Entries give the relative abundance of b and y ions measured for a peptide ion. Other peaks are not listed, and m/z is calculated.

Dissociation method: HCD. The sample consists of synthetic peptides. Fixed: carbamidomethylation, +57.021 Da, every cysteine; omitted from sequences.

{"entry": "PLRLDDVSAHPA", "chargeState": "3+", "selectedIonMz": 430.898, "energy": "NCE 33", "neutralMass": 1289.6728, "mz_array": [184.126, 187.108, 211.144, 240.668, 241.622, 291.156, 298.182, 324.167, 355.695, 367.245, 395.204, 405.229, 448.745, 480.329, 482.236, 540.775, 552.793, 581.304, 595.356, 597.317, 696.331, 710.383, 809.452, 896.484, 967.521], "intensity_array": [2, 100, 2, 1, 1, 1, 11, 7, 39, 3, 6, 1, 3, 1, 19, 3, 2, 3, 7, 8, 1, 35, 3, 5, 15], "ion": ["b3^2", "y2", "b2", "b4^2", "y5^2", "y6^2", "b5^2", "y3", "b6^2", "b3", "y4", "b7^2", "b8^2", "b4", "y5", "y10^2", "b10^2", "y6", "b5", "y11^2", "y7", "b6", "b7", "b8", "b9"]}

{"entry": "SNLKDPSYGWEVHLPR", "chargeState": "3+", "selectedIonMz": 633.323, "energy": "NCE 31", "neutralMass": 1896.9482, "mz_array": [175.119, 202.082, 261.661, 272.172, 311.195, 315.166, 375.716, 385.256, 468.756, 497.267, 522.315, 558.288, 578.799, 621.383, 639.293, 670.841, 728.354, 742.373, 750.426, 757.357, 792.402, 813.899, 848.944, 905.436, 936.505, 962.458, 993.526, 1148.537, 1156.590, 1243.622, 1277.580, 1340.675, 1376.648], "intensity_array": [13, 79, 40, 50, 22, 14, 7, 38, 16, 16, 86, 33, 17, 57, 8, 100, 36, 18, 54, 8, 39, 3, 13, 10, 18, 33, 43, 13, 11, 4, 4, 4, 4], "ion": ["y1", "b2", "y4^2", "y2", "y5^2", "b3", "y6^2", "y3", "y7^2", "y8^2", "y4", "b5", "y9^2", "y5", "b11^2", "y11^2", "y12^2", "b7", "y6", "b13^2", "y13^2", "b14^2", "y14^2", "b8", "y7", "b9", "y8", "b10", "y9", "y10", "b11", "y11", "b12"]}

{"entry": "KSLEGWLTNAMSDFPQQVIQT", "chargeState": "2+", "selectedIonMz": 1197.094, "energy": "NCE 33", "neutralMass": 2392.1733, "mz_array": [248.124, 361.208, 458.261, 515.282, 550.790, 701.362, 717.340, 813.446, 814.446, 915.493, 967.459, 1029.536, 1100.573, 1231.614, 1433.673, 1580.741], "intensity_array": [75, 38, 29, 16, 16, 55, 34, 44, 100, 48, 28, 31, 47, 33, 25, 15], "ion": ["y2", "y3", "b4", "b5", "b10^2", "b6", "b13^2", "y7", "b7", "b8", "b17^2", "b9", "b10", "b11", "b13", "b14"]}

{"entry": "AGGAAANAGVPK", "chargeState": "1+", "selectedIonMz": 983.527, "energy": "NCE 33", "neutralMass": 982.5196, "mz_array": [129.066, 147.113, 186.087, 244.166, 257.124, 328.162, 343.234, 399.199, 400.255, 471.293, 513.242, 584.279, 585.336, 641.300, 656.373, 727.410, 740.369, 798.447, 855.468], "intensity_array": [1, 6, 20, 100, 37, 60, 8, 42, 24, 25, 24, 30, 17, 40, 10, 5, 32, 2, 3], "ion": ["b2", "y1", "b3", "y2", "b4", "b5", "y3", "b6", "y4", "y5", "b7", "b8", "y6", "b9", "y7", "y8", "b10", "y9", "y10"]}

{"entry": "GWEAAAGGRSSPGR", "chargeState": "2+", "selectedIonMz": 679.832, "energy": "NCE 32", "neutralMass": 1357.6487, "mz_array": [175.119, 244.108, 329.193, 373.151, 416.225, 422.723, 444.188, 458.241, 493.760, 503.257, 515.225, 558.281, 586.262, 651.321, 773.401, 844.438, 856.406, 915.476, 943.438, 986.513, 1030.470, 1184.544], "intensity_array": [21, 61, 19, 31, 5, 4, 18, 4, 100, 17, 15, 15, 5, 4, 12, 5, 9, 12, 4, 5, 19, 20], "ion": ["y1", "b2", "y3", "b3", "y4", "y9^2", "b4", "y10^2", "y11^2", "y5", "b5", "y12^2", "b6", "y13^2", "y8", "y9", "b9", "y10", "b10", "y11", "b11", "b13"]}

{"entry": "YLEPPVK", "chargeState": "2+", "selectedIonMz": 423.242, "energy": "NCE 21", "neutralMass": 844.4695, "mz_array": [147.113, 220.647, 246.181, 277.155, 341.710, 343.234, 406.197, 440.287, 503.250, 569.329, 600.303, 682.413, 699.371], "intensity_array": [7, 1, 1, 54, 4, 6, 10, 60, 1, 100, 1, 34, 2], "ion": ["y1", "y4^2", "y2", "b2", "y6^2", "y3", "b3", "y4", "b4", "y5", "b5", "y6", "b6"]}

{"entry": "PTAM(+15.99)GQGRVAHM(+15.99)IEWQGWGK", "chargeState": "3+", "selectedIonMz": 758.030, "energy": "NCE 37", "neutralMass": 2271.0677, "mz_array": [147.113, 199.108, 204.134, 270.145, 390.214, 417.180, 447.235, 561.777, 635.295, 756.358, 761.373, 815.383, 890.416, 985.488, 1003.500], "intensity_array": [44, 38, 100, 30, 31, 10, 61, 11, 15, 14, 28, 11, 17, 18, 14], "ion": ["y1", "b2", "y2", "b3", "y3", "b4", "y4", "b11^2", "b12^2", "b14^2", "y6", "b8", "y7", "b10", "y8"]}